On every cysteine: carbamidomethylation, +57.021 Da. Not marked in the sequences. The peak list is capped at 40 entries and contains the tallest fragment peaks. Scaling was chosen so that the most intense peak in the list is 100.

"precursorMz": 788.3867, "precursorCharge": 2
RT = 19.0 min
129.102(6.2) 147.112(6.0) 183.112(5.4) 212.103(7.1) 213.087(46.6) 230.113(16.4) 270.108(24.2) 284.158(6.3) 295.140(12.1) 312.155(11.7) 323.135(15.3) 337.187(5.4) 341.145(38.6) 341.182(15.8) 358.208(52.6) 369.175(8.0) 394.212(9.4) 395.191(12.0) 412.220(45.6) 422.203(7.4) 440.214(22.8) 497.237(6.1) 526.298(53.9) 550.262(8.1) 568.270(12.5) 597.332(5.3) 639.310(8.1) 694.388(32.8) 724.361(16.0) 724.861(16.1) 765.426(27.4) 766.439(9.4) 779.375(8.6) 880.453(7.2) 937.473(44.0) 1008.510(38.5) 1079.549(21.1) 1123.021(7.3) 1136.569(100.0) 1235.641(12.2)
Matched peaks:
y1+	147.112
y3+	358.208
y5+	526.298
y6+	597.332
y7+	694.388
y8+	765.426
y9+	880.453
y10+	937.473
y11+	1008.510
y12+	1079.549
y13+	1136.569
y14+	1235.641
y16++	724.361
b4+	341.145
b5+	440.214
b6+	497.237
b7+	568.270
b8+	639.310
y1-H2O+	129.102
y3-NH3+	341.182
y4-NH3+	412.220
b4-H2O+	323.135
b5-H2O+	422.203
b7-H2O+	550.262
PN internal	212.103
PD internal	213.087
GPD internal	270.108
PDV internal	312.155
APAP internal	337.187
GPDV internal	369.175
y16++ 13C	724.861
Top candidate: AGPDVGAAGDAPAPAPNK, highly likely, 90%
PTMs: none; Calculated monoisotopic mass: 1574.7689 Da; Error: -6.4 ppm; Intensity explained: 89%; Bonds covered: 13 of 17; Protein's organism: Homo sapiens

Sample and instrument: The origin of the sample is Homo sapiens. Sample details: method: Q Exactive, LC-MS/MS. Fragmented by HCD.